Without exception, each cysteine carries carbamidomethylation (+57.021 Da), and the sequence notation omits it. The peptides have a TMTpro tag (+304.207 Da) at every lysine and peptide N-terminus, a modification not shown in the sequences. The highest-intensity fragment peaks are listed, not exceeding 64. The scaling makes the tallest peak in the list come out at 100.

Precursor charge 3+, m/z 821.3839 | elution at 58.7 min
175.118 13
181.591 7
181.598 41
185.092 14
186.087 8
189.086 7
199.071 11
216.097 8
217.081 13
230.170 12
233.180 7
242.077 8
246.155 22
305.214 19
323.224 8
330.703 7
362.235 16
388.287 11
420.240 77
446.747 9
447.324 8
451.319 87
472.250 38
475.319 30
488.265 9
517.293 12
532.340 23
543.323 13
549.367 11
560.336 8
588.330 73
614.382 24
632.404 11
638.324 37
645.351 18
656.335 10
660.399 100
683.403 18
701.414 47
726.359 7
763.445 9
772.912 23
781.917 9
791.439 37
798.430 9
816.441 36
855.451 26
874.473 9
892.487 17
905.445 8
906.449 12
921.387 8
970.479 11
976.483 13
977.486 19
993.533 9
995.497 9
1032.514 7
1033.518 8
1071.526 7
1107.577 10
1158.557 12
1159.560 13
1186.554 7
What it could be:
- GLGQMTTNADTDGDS[+79.9663]YK, 0.70
- GLGQMTTNADT[+79.9663]DGDSYK, 0.25
The peaks do not settle the modification site.
Protein match: Beta-adducin (Add2, Q9QYB8)
Protein's organism: Mus musculus
Labelled peaks (best match): 660.40 -> b4, 451.32 -> y1, 791.44 -> b5, 475.32 -> b2, 855.45 -> y5-H3PO4, 614.38 -> y2, 532.34 -> b3, 305.21 -> whole tag, 683.40 -> y3-H3PO4, 892.49 -> b6, 362.24 -> b1, 970.48 -> y6-H3PO4, 632.40 -> a4, 1107.58 -> b8, 874.47 -> b6-H2O, 798.43 -> y4-H3PO4, 993.53 -> b7, 763.45 -> a5, 447.32 -> a2, 1071.53 -> y7-H3PO4, 1186.55 -> y8-H3PO4

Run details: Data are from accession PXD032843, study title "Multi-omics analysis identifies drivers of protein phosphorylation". The sample comes from Mus musculus. Sample conditions: strain: Collaborative Cross strains (mixed in multiplex); material: heart; treatment: fasted 6 hours; extract: Fe-NTA phosphopeptide enrichment; multiplexed samples: male and female mice of 58 Collaborative Cross strains plus pooled reference. The proteins underwent trypsin digestion. Ions fragmented via HCD.